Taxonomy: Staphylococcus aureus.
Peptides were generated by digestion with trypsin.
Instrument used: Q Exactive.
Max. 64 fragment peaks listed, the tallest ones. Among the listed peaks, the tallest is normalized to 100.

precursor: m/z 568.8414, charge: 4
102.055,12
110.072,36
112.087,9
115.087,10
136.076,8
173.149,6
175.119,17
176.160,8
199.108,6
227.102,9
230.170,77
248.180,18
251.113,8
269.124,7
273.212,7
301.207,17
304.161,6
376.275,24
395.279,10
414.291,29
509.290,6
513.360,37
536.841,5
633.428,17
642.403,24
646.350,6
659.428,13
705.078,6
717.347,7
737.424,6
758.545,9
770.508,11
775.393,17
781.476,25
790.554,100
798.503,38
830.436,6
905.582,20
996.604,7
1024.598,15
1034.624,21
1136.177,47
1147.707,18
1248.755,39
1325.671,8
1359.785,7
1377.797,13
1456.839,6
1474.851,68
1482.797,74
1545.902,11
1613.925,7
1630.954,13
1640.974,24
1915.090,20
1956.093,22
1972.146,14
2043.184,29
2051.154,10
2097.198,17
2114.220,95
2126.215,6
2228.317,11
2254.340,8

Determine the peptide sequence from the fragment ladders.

The precursor at m/z 568.8414, charge 4+, has a neutral mass of 2271.336 Da.

Reading the y ions from the C-terminus, with water plus a proton (19.018) as the start:
y1 376.275: +357.257 = K(+229.16)
y3 790.554: +414.279 = a mass that would fit G + K(+229.16)
y4 905.582: +115.028 = D
y5 1034.624: +129.042 = E
y6 1147.707: +113.083 = L/I
y7 1248.755: +101.048 = T
y8 1377.797: +129.042 = E
y9 1474.851: +97.054 = P
y10 1630.954: +156.103 = R
y(n) 1972.146: +341.192 = a gap (residues unknown)
Whole peptide (MH+) minus the last y ion: 300.20 = A with the terminal +229.16

b series read N-terminus first; origin at a proton (1.007):
b1 301.207: +300.200 = A with the terminal +229.16
b2 414.291: +113.084 = L/I
b3 513.360: +99.069 = V
b4 642.403: +129.043 = E
b5 798.503: +156.100 = R
b7 1024.598: +226.095 = a mass that would fit E + P
b(n) 1482.797: +458.199 = a gap (residues unknown)
Delta mass, final b ion to full peptide (MH+ minus water): 771.54 = a gap (residues unknown)

That gives (tmt)-ALVERPETLED[gap 414.279]K(tmt); these steps do not settle the rest. Read L as L or I.

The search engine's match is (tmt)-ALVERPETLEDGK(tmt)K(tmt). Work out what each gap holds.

414.279 Da is GK(tmt), whose residues add up to 414.279.
Calculated mass 2271.341 Da; observed 2271.336 Da.

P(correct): 99%
Peak assignments: 102.055 is Imm-E; 112.087 is Imm-R-NH3; 199.108 is int. PE-CO; 227.102 is int. PE; 230.170 is tag ion; 273.212 is a1; 301.207 is b1; 376.275 is y1; 414.291 is b2; 513.360 is b3; 642.403 is b4; 770.508 is a5; 781.476 is b5-NH3; 790.554 is y3; 798.503 is b5; 905.582 is y4; 996.604 is a7; 1024.598 is b7; 1034.624 is y5; 1147.707 is y6; 1248.755 is y7; 1359.785 is y8-H2O; 1377.797 is y8; 1456.839 is y9-H2O; 1474.851 is y9; 1482.797 is b11; 1613.925 is y10-NH3; 1630.954 is y10; 1972.146 is y13